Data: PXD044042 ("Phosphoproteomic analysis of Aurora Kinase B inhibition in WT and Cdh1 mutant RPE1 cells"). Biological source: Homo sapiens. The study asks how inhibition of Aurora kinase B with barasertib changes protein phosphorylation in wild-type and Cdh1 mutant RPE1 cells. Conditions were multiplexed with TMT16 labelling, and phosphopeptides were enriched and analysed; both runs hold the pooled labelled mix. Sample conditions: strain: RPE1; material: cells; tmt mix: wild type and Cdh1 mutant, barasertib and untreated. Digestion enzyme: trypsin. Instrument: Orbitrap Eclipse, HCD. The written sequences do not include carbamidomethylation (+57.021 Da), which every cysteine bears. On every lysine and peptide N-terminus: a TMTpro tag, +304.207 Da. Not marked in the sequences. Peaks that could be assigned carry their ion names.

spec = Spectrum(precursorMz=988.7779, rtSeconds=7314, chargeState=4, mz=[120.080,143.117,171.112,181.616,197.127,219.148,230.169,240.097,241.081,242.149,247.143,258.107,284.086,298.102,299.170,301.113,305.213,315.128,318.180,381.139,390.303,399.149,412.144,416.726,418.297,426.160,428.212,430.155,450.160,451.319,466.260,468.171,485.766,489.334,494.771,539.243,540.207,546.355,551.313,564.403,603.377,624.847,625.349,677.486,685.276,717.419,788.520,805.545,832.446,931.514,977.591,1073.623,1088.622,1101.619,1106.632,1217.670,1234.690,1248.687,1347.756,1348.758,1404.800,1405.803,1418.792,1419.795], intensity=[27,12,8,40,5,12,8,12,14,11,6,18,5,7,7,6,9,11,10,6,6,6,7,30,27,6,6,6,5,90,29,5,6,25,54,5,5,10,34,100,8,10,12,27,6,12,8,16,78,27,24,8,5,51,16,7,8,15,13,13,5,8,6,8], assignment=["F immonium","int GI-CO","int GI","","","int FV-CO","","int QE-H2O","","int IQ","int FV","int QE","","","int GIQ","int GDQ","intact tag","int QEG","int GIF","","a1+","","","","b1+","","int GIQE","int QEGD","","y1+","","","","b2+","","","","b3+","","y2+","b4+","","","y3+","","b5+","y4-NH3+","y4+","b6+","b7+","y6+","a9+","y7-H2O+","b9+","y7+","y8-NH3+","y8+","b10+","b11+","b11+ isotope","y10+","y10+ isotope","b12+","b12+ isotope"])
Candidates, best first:
  LAGGNDVGIFVAGIQEGTSAEQEGLQEGDQILK (0.99)
Modified residues: only the fixed ones
Theoretical neutral mass: 3951.0722 Da
Error: +2.6 ppm
Share of listed intensity explained: 72%
Backbone bonds with an ion: 19 of 32
Source protein: Tight junction protein 2 (TJP2, Q9UDY2)
Protein positions: 525-557
Protein's organism: Homo sapiens
Precursor neutral mass: 3951.082 Da